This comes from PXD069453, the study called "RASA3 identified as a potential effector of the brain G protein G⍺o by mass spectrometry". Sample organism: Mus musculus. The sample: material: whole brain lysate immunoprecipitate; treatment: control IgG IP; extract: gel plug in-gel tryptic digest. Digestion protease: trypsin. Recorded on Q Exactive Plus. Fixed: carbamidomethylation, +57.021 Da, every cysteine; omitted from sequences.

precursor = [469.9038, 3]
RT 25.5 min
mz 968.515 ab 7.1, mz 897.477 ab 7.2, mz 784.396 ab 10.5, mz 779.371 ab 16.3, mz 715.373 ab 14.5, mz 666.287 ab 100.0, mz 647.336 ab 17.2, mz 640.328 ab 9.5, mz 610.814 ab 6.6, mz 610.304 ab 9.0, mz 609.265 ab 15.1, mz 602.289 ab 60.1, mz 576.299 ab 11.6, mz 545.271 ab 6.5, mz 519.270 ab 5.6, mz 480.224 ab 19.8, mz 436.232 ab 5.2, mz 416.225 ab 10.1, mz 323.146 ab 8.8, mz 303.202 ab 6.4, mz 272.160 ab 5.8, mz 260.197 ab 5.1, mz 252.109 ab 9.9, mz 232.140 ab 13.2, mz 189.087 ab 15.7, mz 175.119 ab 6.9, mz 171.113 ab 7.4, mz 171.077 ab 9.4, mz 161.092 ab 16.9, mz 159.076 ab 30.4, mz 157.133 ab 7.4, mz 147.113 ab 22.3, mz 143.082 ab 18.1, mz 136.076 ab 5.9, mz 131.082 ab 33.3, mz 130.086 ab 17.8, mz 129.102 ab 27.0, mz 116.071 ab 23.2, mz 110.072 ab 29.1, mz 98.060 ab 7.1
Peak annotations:
mz,ion
110.072,H immonium
129.102,y1-18
147.113,y1
130.086,y1-17
647.336,y7
161.092,a2
189.087,b2
576.299,y6
784.396,y8
252.109,internal GGH
171.077,b2-18
323.146,internal GGHA
897.477,y9
968.515,y10
303.202,y3
Peptide: STGGHALHAGSEGVK, probability 99%
Calculated mass: 1406.6902 Da | Bond coverage: 8 of 14 | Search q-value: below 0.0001 | Protein: Caskin-1 (Caskin1, Q6P9K8) | Residues: 399-413 | Organism: Mus musculus | Precursor neutral mass: 1406.690 Da